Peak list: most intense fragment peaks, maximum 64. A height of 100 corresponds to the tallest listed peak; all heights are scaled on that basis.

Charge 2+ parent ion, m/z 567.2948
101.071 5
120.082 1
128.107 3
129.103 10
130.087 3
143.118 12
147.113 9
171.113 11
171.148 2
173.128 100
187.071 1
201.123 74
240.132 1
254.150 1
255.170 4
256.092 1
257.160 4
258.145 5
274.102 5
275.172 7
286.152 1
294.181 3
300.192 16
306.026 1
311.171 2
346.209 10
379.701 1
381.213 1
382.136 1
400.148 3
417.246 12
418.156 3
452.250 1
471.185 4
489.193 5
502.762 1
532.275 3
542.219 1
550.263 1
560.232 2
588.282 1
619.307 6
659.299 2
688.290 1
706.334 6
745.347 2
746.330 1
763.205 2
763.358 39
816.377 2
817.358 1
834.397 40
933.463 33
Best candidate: TVVAGSSDAAQK
Chance of being right: 99%
Modifications: none
Formula: C46H80N14O19
Calculated monoisotopic mass: 1132.5724 Da
Precursor mass error: +2.3 ppm
Share of listed intensity explained: 88%
Bonds covered: 10 of 11
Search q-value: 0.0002
Measured neutral mass: 1132.575 Da
Stretches of unproven order: T1-V2
Matched peaks:
101.071 5 [imm Q]
120.082 1 [?]
128.107 3 [?]
129.103 10 [y1-H2O]
130.087 3 [y1-NH3]
143.118 12 [internal-VA-CO]
147.113 9 [y1]
171.113 11 [internal-VA]
171.148 2 [?]
173.128 100 [a2]
187.071 1 [internal-DA]
201.123 74 [b2]
240.132 1 [?]
254.150 1 [?]
255.170 4 [?]
256.092 1 [internal-SDA-H2O]
257.160 4 [y2-H2O]
258.145 5 [y2-NH3]
274.102 5 [internal-SDA]
275.172 7 [y2]
286.152 1 [?]
294.181 3 [?]
300.192 16 [b3]
306.026 1 [?]
311.171 2 [?]
346.209 10 [y3]
379.701 1 [?]
381.213 1 [?]
382.136 1 [?]
400.148 3 [?]
417.246 12 [y4]
418.156 3 [?]
452.250 1 [?]
471.185 4 [?]
489.193 5 [?]
502.762 1 [?]
532.275 3 [y5]
542.219 1 [?]
550.263 1 [?]
560.232 2 [?]
588.282 1 [?]
619.307 6 [y6]
659.299 2 [?]
688.290 1 [?]
706.334 6 [y7]
745.347 2 [y8-H2O]
746.330 1 [y8-NH3]
763.205 2 [?]
763.358 39 [y8]
816.377 2 [?]
817.358 1 [?]
834.397 40 [y9]
933.463 33 [y10]

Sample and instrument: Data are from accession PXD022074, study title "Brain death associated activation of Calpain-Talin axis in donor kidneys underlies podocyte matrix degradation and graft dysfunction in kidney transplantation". organism=Homo sapiens. Sample details: run type: fraction series; material: kidney cortex biopsy, pooled; fraction: gel slice 17. Proteolytic enzyme: trypsin. The instrument was Q Exactive HF.